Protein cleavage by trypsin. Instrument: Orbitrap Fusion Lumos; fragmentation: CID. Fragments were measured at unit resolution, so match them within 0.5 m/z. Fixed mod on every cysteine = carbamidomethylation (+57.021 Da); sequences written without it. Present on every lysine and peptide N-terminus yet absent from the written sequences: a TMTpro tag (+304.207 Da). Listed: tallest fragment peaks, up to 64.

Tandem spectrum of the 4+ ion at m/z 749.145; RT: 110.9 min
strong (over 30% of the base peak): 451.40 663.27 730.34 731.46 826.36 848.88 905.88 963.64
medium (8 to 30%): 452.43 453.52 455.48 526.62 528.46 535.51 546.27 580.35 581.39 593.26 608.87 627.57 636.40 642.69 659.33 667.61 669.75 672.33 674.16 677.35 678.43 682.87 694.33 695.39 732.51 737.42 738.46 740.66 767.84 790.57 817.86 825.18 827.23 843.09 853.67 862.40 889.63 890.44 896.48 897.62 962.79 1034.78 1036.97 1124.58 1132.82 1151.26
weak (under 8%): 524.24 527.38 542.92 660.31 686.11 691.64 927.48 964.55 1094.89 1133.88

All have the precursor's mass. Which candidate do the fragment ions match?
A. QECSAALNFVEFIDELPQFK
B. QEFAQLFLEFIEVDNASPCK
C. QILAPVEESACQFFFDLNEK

Candidate C, QILAPVEESACQFFFDLNEK.

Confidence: very strong
Annotated peaks: 730.34 is b4, 451.40 is y1, 731.46 is b4 13C, 905.88 is y12^2, 826.36 is y10^2, 889.63 is b13^2, 677.35 is y3-NH3, 659.33 is b3, 694.33 is y3, 580.35 is y2, 608.87 is y7^2, 546.27 is b2, 678.43 is y3-NH3 13C, 452.43 is y1 13C, 1132.82 is y16^2, 581.39 is y2 13C, 1034.78 is y14^2, 660.31 is b3 13C